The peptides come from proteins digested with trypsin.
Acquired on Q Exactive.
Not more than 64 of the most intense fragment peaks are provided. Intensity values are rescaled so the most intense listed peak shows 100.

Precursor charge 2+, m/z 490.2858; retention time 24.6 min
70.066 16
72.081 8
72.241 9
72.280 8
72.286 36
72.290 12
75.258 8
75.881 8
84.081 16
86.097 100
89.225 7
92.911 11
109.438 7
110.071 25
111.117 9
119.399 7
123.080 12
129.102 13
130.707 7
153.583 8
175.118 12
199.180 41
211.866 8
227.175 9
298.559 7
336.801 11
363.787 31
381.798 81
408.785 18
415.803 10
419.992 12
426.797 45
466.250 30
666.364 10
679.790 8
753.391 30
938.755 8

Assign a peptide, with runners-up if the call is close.
LLSSLPGHR (high)

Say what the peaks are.
86.097: L/I immonium | 199.180: a2 | 466.250: y4 | 753.391: y7 | 110.071: H immonium | 70.066: P immonium | 175.118: y1 | 666.364: y6 | 227.175: b2

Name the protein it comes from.
Putative DeoR-family transcriptional regulator (NITMOv2_4137, A0A0K2GI39), residues 100 to 108.

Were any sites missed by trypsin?
It has none.